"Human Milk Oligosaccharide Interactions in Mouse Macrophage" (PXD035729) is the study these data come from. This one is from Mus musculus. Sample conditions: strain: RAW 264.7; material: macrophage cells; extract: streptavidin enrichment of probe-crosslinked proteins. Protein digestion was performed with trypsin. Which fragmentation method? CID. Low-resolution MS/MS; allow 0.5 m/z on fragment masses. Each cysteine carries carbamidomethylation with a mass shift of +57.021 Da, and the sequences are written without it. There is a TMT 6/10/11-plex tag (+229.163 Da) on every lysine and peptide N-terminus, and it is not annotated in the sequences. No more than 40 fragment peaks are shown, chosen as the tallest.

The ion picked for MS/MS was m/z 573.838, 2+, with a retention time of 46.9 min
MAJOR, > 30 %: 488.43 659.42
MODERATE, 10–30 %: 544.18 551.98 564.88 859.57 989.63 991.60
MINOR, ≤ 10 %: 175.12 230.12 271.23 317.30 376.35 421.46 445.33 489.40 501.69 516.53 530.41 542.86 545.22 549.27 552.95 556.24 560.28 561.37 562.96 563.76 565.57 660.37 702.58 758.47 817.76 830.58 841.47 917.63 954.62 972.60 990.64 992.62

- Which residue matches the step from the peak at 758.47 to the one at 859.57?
  The residue mass of threonine (T) is 101.05, which matches the gap of 101.10.

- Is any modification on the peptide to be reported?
  No, none to report.

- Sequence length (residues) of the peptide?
  The peptide is 8 residues long.

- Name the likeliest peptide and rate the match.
  SQVDVTLR (prob. 0.99)

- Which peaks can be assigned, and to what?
  y1: 175.12
y2-17: 271.23
b1: 317.30
b2: 445.33
y4: 488.43
y4+i: 489.40
a3: 516.53
parent-18^2: 564.88
b4: 659.42
b4+i: 660.37
y6: 702.58
b5: 758.47
y7: 830.58
b6-18: 841.47
b6: 859.57
b7-18: 954.62
b7: 972.60